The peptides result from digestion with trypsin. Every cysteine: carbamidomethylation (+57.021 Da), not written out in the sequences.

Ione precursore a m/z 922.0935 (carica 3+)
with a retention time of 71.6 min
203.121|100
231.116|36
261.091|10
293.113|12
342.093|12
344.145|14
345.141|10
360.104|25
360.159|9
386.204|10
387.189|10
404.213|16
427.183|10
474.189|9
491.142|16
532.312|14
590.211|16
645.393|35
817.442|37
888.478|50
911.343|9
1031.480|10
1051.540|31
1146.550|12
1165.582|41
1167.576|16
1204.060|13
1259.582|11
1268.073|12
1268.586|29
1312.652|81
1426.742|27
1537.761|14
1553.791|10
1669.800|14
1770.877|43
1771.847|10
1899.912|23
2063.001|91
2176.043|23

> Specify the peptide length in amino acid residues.
It has 23 residues.

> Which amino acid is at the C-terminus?
Lysine [K].

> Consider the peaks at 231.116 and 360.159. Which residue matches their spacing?
Subtraction gives 129.043, which matches the residue mass of glutamate (E) (129.043).

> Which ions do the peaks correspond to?
404.21 y3, 532.31 y4, 645.39 y5, 817.44 y7, 888.48 y8, 1051.54 y9, 1165.58 y10, 1312.65 y11, 1553.79 y13, 1031.48 y17 2+, 231.12 b2, 360.16 b3, 590.21 b5, 386.20 y3-H2O, 387.19 y3-NH3, 203.12 a2, 261.09 internal ME, 293.11 internal YE, 342.09 internal EDD-H2O, 344.15 internal DDI, 345.14 internal TDQ, 360.10 internal EDD, 491.14 internal MEDD

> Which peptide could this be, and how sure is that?
VMEDDIYETDQIFNYAGDLKQEK
Confidence: secure

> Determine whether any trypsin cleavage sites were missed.
Number missed: 1, directly after K20.

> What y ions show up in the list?
y3, y4, y5, y7, y8, y9, y10, y11, y13 and y17.

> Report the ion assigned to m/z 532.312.
Identity of m/z 532.312: y4 - the last 4 residues (KQEK), charge 1+.